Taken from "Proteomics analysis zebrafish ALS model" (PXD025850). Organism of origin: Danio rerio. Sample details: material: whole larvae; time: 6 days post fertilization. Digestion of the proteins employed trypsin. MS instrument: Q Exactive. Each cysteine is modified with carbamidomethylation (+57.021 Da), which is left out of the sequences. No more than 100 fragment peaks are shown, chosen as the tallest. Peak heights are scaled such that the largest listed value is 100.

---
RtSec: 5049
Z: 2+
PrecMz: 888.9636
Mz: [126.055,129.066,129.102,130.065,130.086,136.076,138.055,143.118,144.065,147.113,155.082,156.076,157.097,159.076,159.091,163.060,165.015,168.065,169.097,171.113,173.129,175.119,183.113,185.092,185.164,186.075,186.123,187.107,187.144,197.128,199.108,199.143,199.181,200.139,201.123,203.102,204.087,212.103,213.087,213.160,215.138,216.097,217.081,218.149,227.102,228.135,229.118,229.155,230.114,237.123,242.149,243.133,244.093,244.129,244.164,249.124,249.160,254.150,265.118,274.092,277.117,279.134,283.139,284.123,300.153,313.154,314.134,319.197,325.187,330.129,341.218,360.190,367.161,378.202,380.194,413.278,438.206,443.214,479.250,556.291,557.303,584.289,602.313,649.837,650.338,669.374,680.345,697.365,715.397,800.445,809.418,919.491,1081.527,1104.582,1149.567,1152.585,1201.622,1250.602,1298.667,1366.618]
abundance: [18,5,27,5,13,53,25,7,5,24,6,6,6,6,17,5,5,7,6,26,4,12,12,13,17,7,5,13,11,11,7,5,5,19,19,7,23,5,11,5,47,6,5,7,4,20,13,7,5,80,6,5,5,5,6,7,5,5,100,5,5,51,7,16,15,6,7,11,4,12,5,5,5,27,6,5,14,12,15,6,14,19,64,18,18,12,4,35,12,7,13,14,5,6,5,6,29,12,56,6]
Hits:
* TYITPPGQGFLPGETAK (secure, 99%)
Chemical formula: C82H125N19O25
Calculated monoisotopic mass: 1775.9094 Da
Backbone bonds with an ion: 10 of 16
Protein match: tRNA N6-adenosine threonylcarbamoyltransferase (osgep, Q5RHZ6)
Taxon: Danio rerio
Neutral mass: 1775.913 Da
Stretches of unproven order: T1-Y2, P6-Q8, G9-F10, P12-E14
Assignments: 129.102 y1-H2O, 130.086 y1-NH3, 136.076 Y immonium, 147.113 y1, 200.139 y2-H2O, 201.123 y2-NH3, 218.149 y2, 237.123 a2, 265.118 b2, 283.139 internal PGQ, 284.123 internal PGE, 319.197 y3, 360.190 b3-H2O, 378.202 b3, 380.194 internal PPGQ, 479.250 b4, 602.313 y6, 649.837 y13++, 650.338 y13++ 13C, 715.397 y7, 919.491 y9, 1201.622 y12, 1298.667 y13